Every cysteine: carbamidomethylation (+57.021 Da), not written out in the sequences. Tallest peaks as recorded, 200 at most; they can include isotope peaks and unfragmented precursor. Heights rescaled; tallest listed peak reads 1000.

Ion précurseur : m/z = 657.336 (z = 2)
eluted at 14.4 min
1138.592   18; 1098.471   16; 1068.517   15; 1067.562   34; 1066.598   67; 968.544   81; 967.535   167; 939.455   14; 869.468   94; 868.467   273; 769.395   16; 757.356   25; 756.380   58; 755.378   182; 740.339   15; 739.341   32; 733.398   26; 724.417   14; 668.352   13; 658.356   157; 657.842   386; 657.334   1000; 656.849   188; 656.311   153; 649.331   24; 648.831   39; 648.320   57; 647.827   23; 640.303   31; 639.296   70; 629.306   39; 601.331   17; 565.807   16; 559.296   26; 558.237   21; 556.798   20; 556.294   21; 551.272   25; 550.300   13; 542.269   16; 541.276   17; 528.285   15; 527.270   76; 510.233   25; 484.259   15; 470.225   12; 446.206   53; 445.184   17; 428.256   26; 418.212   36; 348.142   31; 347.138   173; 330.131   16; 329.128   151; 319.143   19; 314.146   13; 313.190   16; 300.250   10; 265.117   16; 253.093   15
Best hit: CSVVLVEGSHAR
Confidence: 99%
Modifications: only the fixed ones
Calculated monoisotopic mass: 1312.6558 Da
Explained intensity: 66%
Protein: histidine kinase (MXAN_4640, Q1D3G7)
Residues: 168-179
Measured neutral mass: 1312.657 Da
Peak assignments: y5 (527.270); y7 (755.378); y8 (868.467); y9 (967.535); y10 (1066.598); b3 (347.138); b4 (446.206); b5 (559.296); b10 (1068.517); y5-NH3 (510.233); y6-NH3 (639.296); b3-H2O (329.128); b5-H2O (541.276); b7-H2O (769.395); a3 (319.143); a4 (418.212); p-H2O++ (648.320); p-NH3++ (648.831); p++ (657.334); b3-H2O M+1 (330.131); b3 M+1 (348.142); y6-NH3 M+1 (640.303); p-NH3++ M+1 (649.331); y7 M+1 (756.380); y8 M+1 (869.468); y9 M+1 (968.544)

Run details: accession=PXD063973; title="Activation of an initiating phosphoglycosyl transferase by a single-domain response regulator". Biological source: Myxococcus xanthus DK 1622. Experimental condition: strain: DK1622 background; material: cells. For digestion, trypsin was used. Acquisition details: instrument Orbitrap Exploris 480, fragmentation HCD.